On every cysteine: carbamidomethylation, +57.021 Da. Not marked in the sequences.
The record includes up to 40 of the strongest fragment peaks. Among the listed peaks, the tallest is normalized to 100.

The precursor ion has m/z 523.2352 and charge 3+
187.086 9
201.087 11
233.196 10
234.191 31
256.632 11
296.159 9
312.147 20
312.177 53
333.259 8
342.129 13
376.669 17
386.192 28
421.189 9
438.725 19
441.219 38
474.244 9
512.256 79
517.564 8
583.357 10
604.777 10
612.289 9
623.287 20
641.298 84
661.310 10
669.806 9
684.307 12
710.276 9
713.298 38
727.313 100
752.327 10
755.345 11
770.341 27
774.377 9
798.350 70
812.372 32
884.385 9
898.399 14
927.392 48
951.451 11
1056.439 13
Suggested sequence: [Carbamyl]-WRPEDAEEAEHR (firm)
Formula: C65H94N22O24
Monoisotopic mass: 1566.6811 Da
Backbone bonds with an ion: 9 of 11
Organism: Homo sapiens
Residues whose order the peaks leave open: P3-E4, H11-R12
Fragment annotation:
187.086 9 ?
201.087 11 int AE
233.196 10 ?
234.191 31 ?
256.632 11 y4(2+)
296.159 9 ?
312.147 20 y5-H2O(2+)
312.177 53 y2
333.259 8 ?
342.129 13 int PED
376.669 17 y6-H2O(2+)
386.192 28 b2
421.189 9 y7(2+)
438.725 19 ?
441.219 38 y3
474.244 9 ?
512.256 79 y4
517.564 8 ?
583.357 10 ?
604.777 10 ?
612.289 9 b4
623.287 20 y5-H2O
641.298 84 y5
661.310 10 ?
669.806 9 y11(2+)
684.307 12 ?
710.276 9 ?
713.298 38 ?
727.313 100 b5
752.327 10 y6-H2O
755.345 11 ?
770.341 27 y6
774.377 9 ?
798.350 70 b6
812.372 32 ?
884.385 9 ?
898.399 14 ?
927.392 48 b7
951.451 11 ?
1056.439 13 b8

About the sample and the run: This one is from Homo sapiens. Protease: trypsin. Fragmentation type: HCD.